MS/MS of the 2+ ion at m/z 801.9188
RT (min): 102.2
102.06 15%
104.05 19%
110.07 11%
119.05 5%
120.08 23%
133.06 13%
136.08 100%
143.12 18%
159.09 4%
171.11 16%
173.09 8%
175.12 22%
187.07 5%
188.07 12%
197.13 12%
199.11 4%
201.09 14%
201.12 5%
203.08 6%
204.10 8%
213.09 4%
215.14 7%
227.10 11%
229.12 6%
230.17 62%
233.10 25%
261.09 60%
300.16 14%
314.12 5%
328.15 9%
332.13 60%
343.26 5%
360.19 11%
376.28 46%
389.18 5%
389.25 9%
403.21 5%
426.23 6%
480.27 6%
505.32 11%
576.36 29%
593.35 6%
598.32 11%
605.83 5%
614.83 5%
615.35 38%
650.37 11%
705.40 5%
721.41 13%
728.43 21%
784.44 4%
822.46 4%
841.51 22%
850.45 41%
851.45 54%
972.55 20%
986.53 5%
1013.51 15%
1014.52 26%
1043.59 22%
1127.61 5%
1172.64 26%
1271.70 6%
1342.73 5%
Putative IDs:
#1 MEAVEAMLLPETLR, high, 99%
Theoretical neutral mass: 1601.8157 Da
Bond coverage: 10 of 13
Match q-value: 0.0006
Protein: Serpin family A member 3 (SERPINA3, A0A8P0NIS8)
Location: 285-298
Measured neutral mass: 1601.823 Da
Order not fixed by the main ion series: M1-E2, P10-E11, T12-L13
Annotated peaks:
102.06	imm(E)
104.05	imm(M)
175.12	y1
233.10	a2
261.09	b2
300.16	internal-EAV
314.12	b3-H2O
328.15	internal-PET
332.13	b3
389.25	y3
598.32	y5-NH3
615.35	y5
728.43	y6
841.51	y7
972.55	y8
1043.59	y9
1172.64	y10
1271.70	y11
1342.73	y12

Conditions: The analysed material came from Canis lupus familiaris. Experimental condition: material: cerebrospinal fluid. Proteins were subjected to digestion with trypsin. Acquisition was done on Q Exactive Plus.